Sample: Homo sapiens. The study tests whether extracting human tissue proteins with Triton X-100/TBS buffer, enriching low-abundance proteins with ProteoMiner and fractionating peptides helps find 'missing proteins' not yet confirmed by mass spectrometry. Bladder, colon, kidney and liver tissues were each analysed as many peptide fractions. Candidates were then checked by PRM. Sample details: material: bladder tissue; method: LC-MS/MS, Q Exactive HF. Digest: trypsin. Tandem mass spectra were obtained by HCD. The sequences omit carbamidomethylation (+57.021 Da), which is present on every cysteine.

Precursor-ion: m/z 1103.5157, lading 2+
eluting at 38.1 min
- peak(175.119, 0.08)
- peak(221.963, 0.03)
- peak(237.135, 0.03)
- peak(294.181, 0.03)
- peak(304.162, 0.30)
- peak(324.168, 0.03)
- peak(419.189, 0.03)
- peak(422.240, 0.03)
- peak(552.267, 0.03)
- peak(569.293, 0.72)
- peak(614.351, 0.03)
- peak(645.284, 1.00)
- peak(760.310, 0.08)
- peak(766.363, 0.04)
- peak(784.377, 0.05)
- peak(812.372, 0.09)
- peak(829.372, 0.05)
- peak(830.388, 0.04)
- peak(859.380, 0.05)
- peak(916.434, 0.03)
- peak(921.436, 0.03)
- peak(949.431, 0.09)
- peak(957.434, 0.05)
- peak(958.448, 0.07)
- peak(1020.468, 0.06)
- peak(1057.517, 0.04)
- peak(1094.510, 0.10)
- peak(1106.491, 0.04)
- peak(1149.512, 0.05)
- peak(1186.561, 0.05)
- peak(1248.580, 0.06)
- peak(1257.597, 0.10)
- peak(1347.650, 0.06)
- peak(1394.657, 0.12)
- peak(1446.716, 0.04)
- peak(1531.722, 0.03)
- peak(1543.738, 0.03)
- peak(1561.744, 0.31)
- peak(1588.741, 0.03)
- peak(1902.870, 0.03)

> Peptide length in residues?
A total of 21 residues.

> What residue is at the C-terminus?
Arginine (R).

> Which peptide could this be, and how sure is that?
AATMTAAGHHAEVVVDPEDER
Conf.: very strong

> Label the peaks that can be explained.
175.119 y1
304.162 y2
419.189 y3
645.284 y5
760.310 y6
766.363 y13^2
784.377 a9
812.372 b9
830.388 y15^2
859.380 y7
916.434 y17^2
921.436 a10
949.431 b10
958.448 y8
1020.468 b11
1057.517 y9
1094.510 precursor-H2O^2
1149.512 b12
1186.561 y10
1248.580 b13
1257.597 y11
1347.650 b14
1394.657 y12
1446.716 b15
1531.722 y13
1543.738 b16-H2O
1561.744 b16
1588.741 y14
1902.870 b19

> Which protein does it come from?
Bystin (BYSL, Q13895), residues 111 to 131.